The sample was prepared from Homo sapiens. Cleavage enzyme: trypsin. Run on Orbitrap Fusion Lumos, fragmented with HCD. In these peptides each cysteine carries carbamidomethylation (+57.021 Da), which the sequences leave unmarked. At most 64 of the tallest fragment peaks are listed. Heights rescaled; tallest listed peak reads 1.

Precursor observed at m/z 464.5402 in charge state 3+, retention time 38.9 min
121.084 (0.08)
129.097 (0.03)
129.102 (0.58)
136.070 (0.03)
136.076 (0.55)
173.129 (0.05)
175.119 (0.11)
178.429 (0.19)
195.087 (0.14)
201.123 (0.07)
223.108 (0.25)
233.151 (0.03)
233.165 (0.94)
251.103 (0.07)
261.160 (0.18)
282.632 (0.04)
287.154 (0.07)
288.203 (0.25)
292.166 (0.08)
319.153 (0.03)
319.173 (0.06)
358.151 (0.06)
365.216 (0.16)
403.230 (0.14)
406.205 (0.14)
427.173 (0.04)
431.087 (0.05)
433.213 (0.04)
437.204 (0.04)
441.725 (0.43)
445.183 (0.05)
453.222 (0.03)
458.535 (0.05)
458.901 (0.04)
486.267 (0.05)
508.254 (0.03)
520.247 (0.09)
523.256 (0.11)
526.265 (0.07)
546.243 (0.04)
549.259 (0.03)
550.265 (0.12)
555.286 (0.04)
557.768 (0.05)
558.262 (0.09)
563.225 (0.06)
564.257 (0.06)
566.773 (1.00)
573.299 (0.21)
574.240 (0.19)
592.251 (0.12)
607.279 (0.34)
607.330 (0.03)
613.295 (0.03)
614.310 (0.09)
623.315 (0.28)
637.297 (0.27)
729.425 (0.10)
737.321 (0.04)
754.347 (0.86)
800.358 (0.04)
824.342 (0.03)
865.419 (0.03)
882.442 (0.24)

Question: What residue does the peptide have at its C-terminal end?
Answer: Arginine (R).

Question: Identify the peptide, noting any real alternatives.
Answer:
* GHYSFYSM[Oxidation]DIR [0.99]

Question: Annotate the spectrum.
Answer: immonium Y at 136.076 | y1 at 175.119 | b2 at 195.087 | y5-CH4SO(2+) at 287.154 | y2 at 288.203 | y5(2+) at 319.153 | b3 at 358.151 | y3 at 403.230 | b4-H2O at 427.173 | b4 at 445.183 | p-H2O(3+) at 458.535 | y4-CH4SO at 486.267 | y4 at 550.265 | a5 at 564.257 | y5-CH4SO at 573.299 | b5-H2O at 574.240 | b5 at 592.251 | y5 at 637.297 | y6 at 800.358 | b7-H2O at 824.342
Another precursor seems to contribute: FLSYKFSNSGSR, charge 3, m/z 464.90; its peaks: b2 at 261.160 | y3 at 319.173 | y4 at 406.205 | y5 at 520.247 | y6 at 607.279 | y7 at 754.347 | y8 at 882.442